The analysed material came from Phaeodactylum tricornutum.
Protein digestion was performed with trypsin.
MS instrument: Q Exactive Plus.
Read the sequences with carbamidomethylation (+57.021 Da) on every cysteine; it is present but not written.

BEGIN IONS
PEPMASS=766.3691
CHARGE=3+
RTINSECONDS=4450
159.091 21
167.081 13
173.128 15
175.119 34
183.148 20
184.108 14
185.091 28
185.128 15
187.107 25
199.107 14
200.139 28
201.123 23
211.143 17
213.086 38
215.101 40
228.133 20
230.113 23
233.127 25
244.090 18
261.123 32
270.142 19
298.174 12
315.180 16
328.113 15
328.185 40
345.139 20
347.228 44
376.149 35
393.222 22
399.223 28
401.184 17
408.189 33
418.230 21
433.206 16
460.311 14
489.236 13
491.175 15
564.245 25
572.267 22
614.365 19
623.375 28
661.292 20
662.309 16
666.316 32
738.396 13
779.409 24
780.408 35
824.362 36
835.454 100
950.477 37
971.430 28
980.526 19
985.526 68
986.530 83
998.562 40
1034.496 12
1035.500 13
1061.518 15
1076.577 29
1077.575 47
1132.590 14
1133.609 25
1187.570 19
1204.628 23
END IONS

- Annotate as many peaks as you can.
  347.228 y3 +TVK
460.311 y4 +I
623.375 y5 +Y
738.396 y6 +D
835.454 y7 +P
418.230 y7^2
950.477 y8 +D
261.123 b2 +YP
433.206 b4 +TA
564.245 b5 +M
661.292 b6 +P
824.362 b7 +Y
971.430 b8 +F
1061.518 y9-17
233.127 a2
270.142 int(PTA)
328.113 int(DPD)
345.139 int(TQD)
376.149 int(PDY)
401.184 int(PTAM)
408.189 int(PYF)
489.236 int(PDYI)
491.175 int(DPDY)

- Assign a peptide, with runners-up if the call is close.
  1. YPTAMPYFFTQDPDYITVK (99%)

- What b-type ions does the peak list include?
  b2, b4, b5, b6, b7 and b8.

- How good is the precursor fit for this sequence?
  The error is +4.0 ppm relative to the theoretical m/z of 766.3660.

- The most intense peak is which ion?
  The peak at m/z 835.454 is y7: the last 7 residues (PDYITVK), charge 1+.

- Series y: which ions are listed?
  y3, y4, y5, y6, y7 and y8.